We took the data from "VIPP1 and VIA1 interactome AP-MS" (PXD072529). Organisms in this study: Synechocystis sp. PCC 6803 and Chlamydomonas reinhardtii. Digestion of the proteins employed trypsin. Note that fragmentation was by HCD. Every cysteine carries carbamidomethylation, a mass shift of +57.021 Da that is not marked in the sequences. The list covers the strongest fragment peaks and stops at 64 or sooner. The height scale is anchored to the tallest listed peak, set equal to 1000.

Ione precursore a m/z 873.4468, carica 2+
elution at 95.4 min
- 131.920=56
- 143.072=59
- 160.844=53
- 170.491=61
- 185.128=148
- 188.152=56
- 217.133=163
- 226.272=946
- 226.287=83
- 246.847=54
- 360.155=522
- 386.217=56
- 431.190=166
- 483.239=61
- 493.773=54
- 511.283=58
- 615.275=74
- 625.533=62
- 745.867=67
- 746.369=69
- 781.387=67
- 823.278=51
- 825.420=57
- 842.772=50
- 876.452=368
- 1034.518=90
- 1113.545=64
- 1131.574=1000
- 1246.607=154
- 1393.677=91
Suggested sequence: LAAPFDPSAPFSLQER [0.90]
Modifications: none | Chemical formula: C80H120N20O24 | Monoisotopic mass: 1744.8784 Da | Intensity explained: 58% | Backbone bonds with an ion: 7 of 15 | Source protein: Pre-mRNA-processing factor 17 (CHLRE_04g226450v5, A0A2K3DUN6) | Location: 182-197 | Species: Chlamydomonas reinhardtii | Neutral mass: 1744.879 Da | Order not fixed by the main ion series: L1-A2, S8-A9, P10-R16
Matched peaks:
  1131.574 y10
  360.155 int PFD
  876.452 y7
  431.190 int APFD
  1246.607 y11
  185.128 b2
  1393.677 y12
  1034.518 y9
  615.275 int PFDPSA
  746.369 y13++ 13C
  745.867 y13++
  781.387 y14++